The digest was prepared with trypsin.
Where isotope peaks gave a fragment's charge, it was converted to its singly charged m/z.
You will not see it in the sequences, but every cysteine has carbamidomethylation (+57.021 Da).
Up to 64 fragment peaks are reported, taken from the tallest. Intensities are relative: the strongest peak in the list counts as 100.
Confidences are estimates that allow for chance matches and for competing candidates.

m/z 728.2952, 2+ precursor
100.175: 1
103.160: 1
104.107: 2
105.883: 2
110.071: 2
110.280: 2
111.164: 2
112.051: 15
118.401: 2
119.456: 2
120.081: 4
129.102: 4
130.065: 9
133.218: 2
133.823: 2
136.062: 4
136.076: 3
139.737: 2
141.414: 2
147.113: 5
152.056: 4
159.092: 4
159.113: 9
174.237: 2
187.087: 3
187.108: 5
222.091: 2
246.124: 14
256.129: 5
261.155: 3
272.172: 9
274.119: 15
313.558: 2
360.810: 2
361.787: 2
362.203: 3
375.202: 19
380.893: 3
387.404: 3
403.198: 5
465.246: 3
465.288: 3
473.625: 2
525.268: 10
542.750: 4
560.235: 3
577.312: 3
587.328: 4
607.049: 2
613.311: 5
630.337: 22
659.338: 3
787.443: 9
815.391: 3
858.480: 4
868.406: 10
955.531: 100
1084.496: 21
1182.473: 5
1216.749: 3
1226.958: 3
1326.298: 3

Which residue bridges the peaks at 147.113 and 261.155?
That is a gap of 114.042, so it matches asparagine (N) (residue mass 114.043).

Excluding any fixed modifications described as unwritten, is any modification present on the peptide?
Yes - phosphorylation on S3.

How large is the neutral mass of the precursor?
With 1.00728 as the proton mass, (m/z − 1.00728) × 2 = 1454.576 Da.

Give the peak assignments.
120.081 imm(F) | 129.102 y1-H2O | 136.076 imm(Y) | 147.113 y1 | 159.092 imm(W) | 246.124 a2 | 261.155 y2 | 274.119 b2 | 362.203 y3 | 525.268 y4 | 542.750 y9-H3PO4²⁺ | 868.406 y7 | 1084.496 y9-H3PO4 | 1182.473 y9

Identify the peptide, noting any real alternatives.
SWS[+79.9663]FDEVYTNK [confident, 99%]

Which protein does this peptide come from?
Uncharacterized protein (A0A913WU61), residues 534 to 544.